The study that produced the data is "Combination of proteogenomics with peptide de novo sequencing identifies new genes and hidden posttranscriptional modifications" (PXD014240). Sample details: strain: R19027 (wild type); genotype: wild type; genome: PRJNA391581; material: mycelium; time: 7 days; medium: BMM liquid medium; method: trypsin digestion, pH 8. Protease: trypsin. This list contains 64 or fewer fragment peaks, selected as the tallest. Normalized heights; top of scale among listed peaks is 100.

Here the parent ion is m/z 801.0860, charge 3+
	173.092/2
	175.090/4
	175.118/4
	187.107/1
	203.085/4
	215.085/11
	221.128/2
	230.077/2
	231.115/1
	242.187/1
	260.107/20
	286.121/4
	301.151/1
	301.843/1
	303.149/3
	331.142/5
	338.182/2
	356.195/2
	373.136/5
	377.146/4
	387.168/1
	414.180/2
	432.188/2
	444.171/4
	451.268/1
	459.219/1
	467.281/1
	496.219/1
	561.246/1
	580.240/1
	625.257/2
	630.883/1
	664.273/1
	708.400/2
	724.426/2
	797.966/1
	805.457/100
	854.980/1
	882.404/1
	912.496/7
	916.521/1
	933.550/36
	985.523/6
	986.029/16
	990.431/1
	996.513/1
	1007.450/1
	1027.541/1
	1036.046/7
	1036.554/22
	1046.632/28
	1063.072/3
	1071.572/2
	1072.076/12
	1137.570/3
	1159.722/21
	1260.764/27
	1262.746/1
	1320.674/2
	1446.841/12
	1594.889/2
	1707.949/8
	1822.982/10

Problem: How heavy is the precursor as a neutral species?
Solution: Multiplying (m/z − 1.00728) by 3 gives a neutral mass of 2400.236 Da.

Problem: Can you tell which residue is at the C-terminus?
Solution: Arginine, symbol R.

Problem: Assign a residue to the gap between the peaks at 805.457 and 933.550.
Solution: The gap comes to 128.093. The residue that fits is lysine (K), residue mass 128.095.

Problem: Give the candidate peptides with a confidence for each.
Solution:
- GAMATFDNFWTLLKPGTVIYR (99%)

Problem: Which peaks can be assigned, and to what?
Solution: 175.118 [y1], 338.182 [y2], 451.268 [y3], 708.400 [y6], 805.457 [y7], 933.550 [y8], 467.281 [y8(2+)], 1046.632 [y9], 1159.722 [y10], 1260.764 [y11], 630.883 [y11(2+)], 1446.841 [y12], 1707.949 [y14], 1822.982 [y15], 985.523 [y16(2+)], 1036.046 [y17(2+)], 1071.572 [y18(2+)], 260.107 [b3], 331.142 [b4], 432.188 [b5], 916.521 [y8-NH3], 1027.541 [y17-NH3(2+)], 1063.072 [y18-NH3(2+)], 414.180 [b5-H2O], 561.246 [b6-H2O], 303.149 [a4], 173.092 [internal AT], 175.090 [internal AM-CO], 203.085 [internal AM], 230.077 [internal DN], 242.187 [internal LK], 377.146 [internal FDN]

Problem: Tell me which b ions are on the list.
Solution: b3, b4 and b5.

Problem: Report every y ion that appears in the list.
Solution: y1, y2, y3, y6, y7, y8, y9, y10, y11, y12, y14, y15, y16, y17 and y18.

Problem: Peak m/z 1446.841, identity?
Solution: m/z 1446.841 is labelled y12, which refers to the last 12 residues (WTLLKPGTVIYR), charge 1+.

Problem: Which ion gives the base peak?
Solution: m/z 805.457 is assigned as y7, that is, the last 7 residues (PGTVIYR), charge 1+.